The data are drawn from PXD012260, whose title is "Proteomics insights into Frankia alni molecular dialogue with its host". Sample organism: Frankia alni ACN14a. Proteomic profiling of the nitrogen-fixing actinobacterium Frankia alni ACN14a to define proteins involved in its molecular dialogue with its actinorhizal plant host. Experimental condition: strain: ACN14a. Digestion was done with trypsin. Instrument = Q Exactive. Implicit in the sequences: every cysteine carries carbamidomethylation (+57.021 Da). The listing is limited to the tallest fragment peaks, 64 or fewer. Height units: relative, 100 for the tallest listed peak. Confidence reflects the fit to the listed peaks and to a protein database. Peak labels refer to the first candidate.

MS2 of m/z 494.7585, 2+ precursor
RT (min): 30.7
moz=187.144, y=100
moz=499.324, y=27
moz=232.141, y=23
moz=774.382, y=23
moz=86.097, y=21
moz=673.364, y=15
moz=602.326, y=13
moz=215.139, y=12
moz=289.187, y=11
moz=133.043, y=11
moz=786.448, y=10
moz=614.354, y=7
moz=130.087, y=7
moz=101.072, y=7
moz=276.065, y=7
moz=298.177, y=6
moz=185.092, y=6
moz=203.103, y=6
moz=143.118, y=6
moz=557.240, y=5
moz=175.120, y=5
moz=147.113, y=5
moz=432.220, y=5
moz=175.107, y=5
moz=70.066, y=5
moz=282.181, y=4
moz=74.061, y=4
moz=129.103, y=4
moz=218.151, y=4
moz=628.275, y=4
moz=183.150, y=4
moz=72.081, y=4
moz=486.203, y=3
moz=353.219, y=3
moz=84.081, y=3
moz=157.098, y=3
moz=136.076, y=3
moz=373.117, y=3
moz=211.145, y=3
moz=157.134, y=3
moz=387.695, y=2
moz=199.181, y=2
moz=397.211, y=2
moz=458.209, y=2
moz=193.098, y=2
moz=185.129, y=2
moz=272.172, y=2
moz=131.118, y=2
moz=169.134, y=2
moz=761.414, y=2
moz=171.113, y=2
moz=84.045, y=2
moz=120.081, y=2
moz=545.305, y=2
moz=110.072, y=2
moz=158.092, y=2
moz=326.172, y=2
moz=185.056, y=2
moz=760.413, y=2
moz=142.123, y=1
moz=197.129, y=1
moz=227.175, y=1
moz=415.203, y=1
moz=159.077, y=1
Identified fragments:
* 70.066 = P immonium
* 74.061 = a1
* 84.081 = K-NH3 immonium
* 86.097 = L/I immonium
* 129.103 = y1-H2O
* 130.087 = y1-NH3
* 133.043 = C(cam) immonium
* 147.113 = y1
* 157.134 = internal IA-CO
* 183.150 = internal PI-CO
* 185.129 = internal IA
* 187.144 = a2
* 197.129 = b2-H2O
* 211.145 = internal PI
* 215.139 = b2
* 218.151 = y2
* 276.065 = internal CD
* 282.181 = internal PIA
* 289.187 = y3
* 326.172 = internal DPI
* 353.219 = internal PIAA
* 373.117 = internal CDP
* 387.695 = y7²⁺
* 397.211 = internal DPIA
* 486.203 = internal LCDP
* 499.324 = y5
* 614.354 = y6
* 774.382 = y7
Putative IDs:
- TLCDPIAAK [99%]
Formula: C42H73N11O14S | Calculated monoisotopic mass: 987.5059 Da | Share of listed intensity explained: 64% | Cleavages seen: 6 of 8 | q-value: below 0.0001 | Protein's organism: Frankia alni | Precursor neutral mass: 987.502 Da
Probable co-eluting peptide: TTLAGLGAER [z=2] - y1 175.120, b2 203.103, y4 432.220, y5 545.305, y6 602.326, y7 673.364, y8 786.448